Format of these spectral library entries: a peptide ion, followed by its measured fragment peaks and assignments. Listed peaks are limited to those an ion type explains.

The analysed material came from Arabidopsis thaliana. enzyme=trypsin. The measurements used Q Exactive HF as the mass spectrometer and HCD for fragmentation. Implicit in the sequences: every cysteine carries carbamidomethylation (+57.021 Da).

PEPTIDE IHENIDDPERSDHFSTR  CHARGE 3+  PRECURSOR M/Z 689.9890
peak 175.1187 I=5 y1
peak 223.1549 I=8 a2
peak 239.1132 I=2 int(HE-CO)
peak 249.0972 I=2 int(HE-H2O)
peak 251.1502 I=30 b2
peak 267.1089 I=7 int(HE)
peak 380.1925 I=9 b3
peak 494.2353 I=4 b4
peak 503.2470 I=4 y8^2
peak 585.2617 I=5 int(PERSD)
peak 607.2950 I=4 y10-H2O^2
peak 607.7845 I=7 y10-NH3^2
peak 616.2942 I=100 y10^2
peak 647.3270 I=18 y5
peak 652.2928 I=39 y16^3
peak 673.8077 I=16 y11^2
peak 684.3101 I=3 p-NH3^3
peak 722.3481 I=2 b6
peak 731.3216 I=6 y12^2
peak 787.8654 I=5 y13^2
peak 836.3712 I=4 y14-NH3^2
peak 837.3737 I=8 b7
peak 844.8845 I=23 y14^2
peak 849.3909 I=2 y7
peak 900.4019 I=10 y15-H2O^2
peak 909.4063 I=57 y15^2
peak 977.9279 I=4 y16^2
Estimated confidence: 0.99

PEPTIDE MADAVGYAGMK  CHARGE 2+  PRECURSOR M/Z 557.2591
peak 147.1127 I=23 y1
peak 159.0759 I=10 int(AD-CO)
peak 175.0901 I=82 a2
peak 187.0715 I=17 int(AD)
peak 203.0847 I=37 b2
peak 258.1080 I=15 int(ADA)
peak 278.1535 I=13 y2
peak 292.1287 I=10 int(GYA)
peak 318.1123 I=64 b3
peak 335.1751 I=42 y3
peak 389.1484 I=16 b4
peak 406.2122 I=45 y4
peak 569.2748 I=18 y5
peak 626.2963 I=100 y6
peak 725.3644 I=53 y7
peak 796.4025 I=39 y8
peak 911.4277 I=69 y9
peak 982.4654 I=41 y10
Estimated confidence: 0.99

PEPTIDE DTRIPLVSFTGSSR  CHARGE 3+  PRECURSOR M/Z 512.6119
peak 158.0925 I=7 y1-NH3
peak 175.1190 I=23 y1
peak 183.1490 I=9 int(IP-CO)
peak 207.1127 I=29 int(SF-CO)
peak 211.1443 I=7 int(IP)
peak 235.1073 I=7 int(SF)
peak 245.1247 I=10 y2-NH3
peak 249.1234 I=7 int(FT)
peak 292.1635 I=25 b5^2
peak 349.1791 I=8 y3
peak 362.1747 I=10 y7-H2O^2
peak 373.1830 I=13 b3
peak 406.2046 I=67 y4
peak 486.2664 I=41 b4
peak 507.2519 I=93 y5
peak 636.3132 I=7 y6-H2O
peak 654.3198 I=37 y6
peak 668.4096 I=28 a6
peak 696.4037 I=100 b6
peak 723.3409 I=20 y7-H2O
peak 741.3524 I=84 y7
peak 767.4773 I=23 a7
peak 795.4728 I=29 b7
peak 840.4203 I=15 y8
peak 864.4939 I=26 b8-H2O
peak 882.5049 I=22 b8
Estimated confidence: 0.99